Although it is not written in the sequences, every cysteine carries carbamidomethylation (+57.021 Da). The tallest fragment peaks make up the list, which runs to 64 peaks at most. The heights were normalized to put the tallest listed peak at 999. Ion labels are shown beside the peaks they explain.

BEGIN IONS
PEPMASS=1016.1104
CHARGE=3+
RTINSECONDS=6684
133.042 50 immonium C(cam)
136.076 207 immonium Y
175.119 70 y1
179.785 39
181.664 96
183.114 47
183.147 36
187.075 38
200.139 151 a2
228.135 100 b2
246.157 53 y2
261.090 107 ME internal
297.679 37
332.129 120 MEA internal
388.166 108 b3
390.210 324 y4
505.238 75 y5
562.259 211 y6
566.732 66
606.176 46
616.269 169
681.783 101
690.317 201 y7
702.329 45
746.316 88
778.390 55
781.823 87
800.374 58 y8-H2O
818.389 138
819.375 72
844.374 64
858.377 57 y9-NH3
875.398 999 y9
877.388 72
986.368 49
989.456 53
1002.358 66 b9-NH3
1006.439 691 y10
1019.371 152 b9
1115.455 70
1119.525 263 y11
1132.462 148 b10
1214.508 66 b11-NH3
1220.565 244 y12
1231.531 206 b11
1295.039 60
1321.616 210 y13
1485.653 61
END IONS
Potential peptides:
  NLCTNDDGELVMEAYTTLMGQQGDGSAR: 99%
Mass error: -0.7 ppm | Bonds covered: 16 of 27 | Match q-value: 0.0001 | Source protein: UPF0336 protein Rv0637 (Rv0637, P9WFJ9) | Taxon: Mycobacterium tuberculosis | Order taken from the database: N1-L2, T4-E9, M12-Y15, G20-Q21, G25-S26

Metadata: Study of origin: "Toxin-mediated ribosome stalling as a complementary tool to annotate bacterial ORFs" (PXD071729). The biological material was derived from Mycobacterium tuberculosis H37Rv. For digestion, trypsin was used. Spectra from Orbitrap Eclipse.